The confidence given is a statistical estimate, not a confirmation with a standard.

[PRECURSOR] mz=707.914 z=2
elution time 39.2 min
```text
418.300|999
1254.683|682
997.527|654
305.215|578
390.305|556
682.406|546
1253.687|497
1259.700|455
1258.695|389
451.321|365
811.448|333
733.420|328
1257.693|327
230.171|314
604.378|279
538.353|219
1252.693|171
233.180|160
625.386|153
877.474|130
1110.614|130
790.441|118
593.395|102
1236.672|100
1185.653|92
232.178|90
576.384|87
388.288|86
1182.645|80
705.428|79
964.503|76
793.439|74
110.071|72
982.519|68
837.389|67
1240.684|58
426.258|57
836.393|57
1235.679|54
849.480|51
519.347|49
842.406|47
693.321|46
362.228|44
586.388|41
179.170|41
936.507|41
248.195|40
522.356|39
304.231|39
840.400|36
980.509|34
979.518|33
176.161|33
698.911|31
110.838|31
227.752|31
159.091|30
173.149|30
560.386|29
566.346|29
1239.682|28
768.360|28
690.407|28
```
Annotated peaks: [(159.091, "imm. W"), (305.215, "intact tag"), (390.305, "a1"), (418.300, "b1"), (451.321, "y1"), (538.353, "y2"), (576.384, "a2"), (604.378, "b2"), (625.386, "y3"), (682.406, "y4"), (698.911, "p-H2O^2+"), (705.428, "a3"), (733.420, "b3"), (790.441, "b4"), (793.439, "y5-H2O"), (811.448, "y5"), (849.480, "a5"), (877.474, "b5"), (936.507, "a6"), (964.503, "b6"), (979.518, "y6-H2O"), (980.509, "y6-NH3"), (997.527, "y6")]
Putative peptide: (+304.21)-IWEGSSK(+304.21) [0.99]
PTMs: a TMTpro tag on the N-terminus and a TMTpro tag on K7; Calculated monoisotopic mass: 1413.8113 Da; Share of listed intensity explained: 55%; Bonds covered: 6 of 6; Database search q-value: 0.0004; Source protein: Protein kinase C delta type (PRKCD, Q05655); Taxon: Homo sapiens; Order not shown by the fragments: none

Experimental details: The origin of the sample is Homo sapiens. The sample: material: cells. Digested with trypsin. The technique used to fragment the peptides was HCD.